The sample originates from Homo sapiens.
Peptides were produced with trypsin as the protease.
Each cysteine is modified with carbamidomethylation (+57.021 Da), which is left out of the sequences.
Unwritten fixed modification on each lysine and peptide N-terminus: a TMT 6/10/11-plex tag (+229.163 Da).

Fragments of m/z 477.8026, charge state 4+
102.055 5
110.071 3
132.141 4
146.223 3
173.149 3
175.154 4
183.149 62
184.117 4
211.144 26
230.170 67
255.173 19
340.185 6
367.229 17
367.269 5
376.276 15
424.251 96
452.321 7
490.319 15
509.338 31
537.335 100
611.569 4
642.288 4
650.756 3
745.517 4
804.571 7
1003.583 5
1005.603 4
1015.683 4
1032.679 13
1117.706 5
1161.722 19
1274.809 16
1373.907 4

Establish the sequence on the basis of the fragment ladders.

Taking the precursor at m/z 477.8026 with its charge of 4+, we get a neutral mass of 1907.181 Da.

Beginning at water plus a proton (19.018), read the y ions from the C-terminus:
y1 376.276: +357.258 = K(+229.16)
y3 804.571: +428.295 = a gap (could be A + K(+229.16), in either order)
y5 1032.679: +228.108 = a gap (could be D + L/I, or E + V, or M + P, in either order)
y6 1161.722: +129.043 = E
y7 1274.809: +113.087 = L/I
MH+ minus the last y ion: 633.38 = a gap (residues unknown)

b ions in order from the N-terminus, measured from a proton (1.007):
b1 367.229: +366.222 = H with the terminal +229.16
b2 424.251: +57.022 = G
b3 537.335: +113.084 = L/I

Joining the ladders at b 537.335 and y 1274.809: 97.05 = P

Combined: HGLPLE<gap 228.108><gap 428.295>K. These steps give only the mass of each gap. Read L as L or I.

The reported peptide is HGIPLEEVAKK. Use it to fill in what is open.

EV weighs 228.111, for the gap of 228.108.
AK(tmt) weighs 428.295, for the gap of 428.295.
Total: 1907.181 Da calculated, 1907.181 Da from the precursor.

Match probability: 99%
Fragment assignments:
376.276 → y1
367.269 → y2^2+
804.571 → y3
452.321 → y4^2+
1032.679 → y5
1161.722 → y6
1274.809 → y7
367.229 → b1
184.117 → b1^2+
424.251 → b2
537.335 → b3
509.338 → a3
183.149 → internal IP-CO
211.144 → internal IP
340.185 → internal PLE
102.055 → E immonium
110.071 → H immonium
230.170 → intact tag